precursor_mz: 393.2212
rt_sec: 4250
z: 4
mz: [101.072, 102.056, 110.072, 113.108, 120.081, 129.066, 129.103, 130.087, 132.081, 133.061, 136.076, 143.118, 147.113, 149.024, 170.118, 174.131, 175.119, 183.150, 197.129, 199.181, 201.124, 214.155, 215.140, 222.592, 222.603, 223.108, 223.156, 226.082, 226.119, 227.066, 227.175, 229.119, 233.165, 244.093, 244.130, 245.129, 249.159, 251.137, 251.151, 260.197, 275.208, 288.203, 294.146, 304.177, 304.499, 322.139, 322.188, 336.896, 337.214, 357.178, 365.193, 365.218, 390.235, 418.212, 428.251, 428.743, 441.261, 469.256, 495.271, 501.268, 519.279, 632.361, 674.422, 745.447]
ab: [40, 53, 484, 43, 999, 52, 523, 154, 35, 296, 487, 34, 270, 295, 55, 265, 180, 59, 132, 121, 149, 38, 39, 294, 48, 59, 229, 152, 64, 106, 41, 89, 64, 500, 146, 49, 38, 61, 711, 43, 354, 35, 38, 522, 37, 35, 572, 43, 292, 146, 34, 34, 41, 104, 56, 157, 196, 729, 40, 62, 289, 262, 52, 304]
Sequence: HLAFIDQLIEDKK
How sure: 0.99
PTMs: none; Formula: C72H116N18O21; Calculated mass: 1568.8562 Da; Share of listed intensity explained: 69%; Bond coverage: 9 of 12; Protein match: Centrosomal protein of 131 kDa (CEP131, Q9UPN4); Location: 630-642; Observed mass: 1568.856 Da
Annotation: 147.113 y1, 275.208 y2, 390.235 y3, 519.279 y4, 632.361 y5, 745.447 y6, 251.151 b2, 322.188 b3, 469.256 b4, 129.103 y1-H2O, 130.087 y1-NH3, 501.268 y4-H2O, 251.137 y4-H2O++, 428.251 y7-H2O++, 428.743 y7-NH3++, 304.177 b3-H2O, 223.156 a2, 441.261 a4, 199.181 LI-CO internal, 201.124 ID-CO internal, 227.175 LI internal, 229.119 ID internal, 244.093 DQ internal, 244.130 DK internal, 357.178 IDQ internal, 101.072 imm Q, 102.056 imm E, 110.072 imm H, 120.081 imm F

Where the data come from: The sample originates from Homo sapiens. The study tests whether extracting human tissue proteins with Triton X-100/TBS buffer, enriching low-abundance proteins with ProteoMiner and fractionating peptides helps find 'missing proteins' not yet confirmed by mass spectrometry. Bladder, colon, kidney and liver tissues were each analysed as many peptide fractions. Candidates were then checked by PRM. Sample details: material: kidney tissue; method: LC-MS/MS, Q Exactive HF. Protease used: trypsin. Tandem mass spectra were obtained by HCD.